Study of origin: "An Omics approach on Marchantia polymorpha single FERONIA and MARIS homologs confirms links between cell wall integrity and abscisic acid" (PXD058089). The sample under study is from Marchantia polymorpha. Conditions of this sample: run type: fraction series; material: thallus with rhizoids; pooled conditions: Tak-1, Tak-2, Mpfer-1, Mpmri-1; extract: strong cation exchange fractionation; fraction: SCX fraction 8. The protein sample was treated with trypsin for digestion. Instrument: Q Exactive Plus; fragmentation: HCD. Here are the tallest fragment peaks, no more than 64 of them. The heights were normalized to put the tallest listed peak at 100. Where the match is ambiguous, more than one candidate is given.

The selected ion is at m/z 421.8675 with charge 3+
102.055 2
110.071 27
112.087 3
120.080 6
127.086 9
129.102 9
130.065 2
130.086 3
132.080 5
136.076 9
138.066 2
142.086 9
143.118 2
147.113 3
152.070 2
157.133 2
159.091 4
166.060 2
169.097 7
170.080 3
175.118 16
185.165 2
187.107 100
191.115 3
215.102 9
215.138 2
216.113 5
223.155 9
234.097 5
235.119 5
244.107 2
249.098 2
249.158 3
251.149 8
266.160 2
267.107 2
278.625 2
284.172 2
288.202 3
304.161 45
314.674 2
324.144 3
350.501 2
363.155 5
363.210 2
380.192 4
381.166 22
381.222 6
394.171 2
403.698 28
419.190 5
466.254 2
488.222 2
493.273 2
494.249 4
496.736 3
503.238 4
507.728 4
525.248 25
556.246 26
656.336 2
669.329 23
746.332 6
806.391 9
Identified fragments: 187.107 a2; 304.161 y2; 403.698 y6++; 110.071 imm H; 556.246 y4; 525.248 y8++; 669.329 y5; 381.166 int(GWH); 175.118 y1; 215.102 b2; 806.391 y6; 223.155 int(HI-CO); 251.149 int(HI); 216.113 int(GW-CO); 419.190 y3; 494.249 int(GWHI); 503.238 int(HIHD); 159.091 imm W; 112.087 imm R-NH3; 496.736 y7++; 324.144 int(WH); 102.055 imm E; 278.625 y4++; 244.107 int(GW); 488.222 y7-NH3++; 350.501 y8+++
Assignment: DVGWHIHDER - 0.99
Mods: none; Molecular formula: C55H78N18O17; Calculated mass: 1262.5792 Da; Share of listed intensity explained: 73%; Backbone bonds with an ion: 8 of 9; Protein: Aminomethyltransferase, mitochondrial (AXG93_1474s1190, A0A176WBQ4); Residues: 599-608; Observed mass: 1262.581 Da
Probable co-eluting peptide: LEHIYIDPHK [z=3] - 147.113 y1; 284.172 y2; 380.192 b3; 381.222 y3; 493.273 b4; 656.336 b5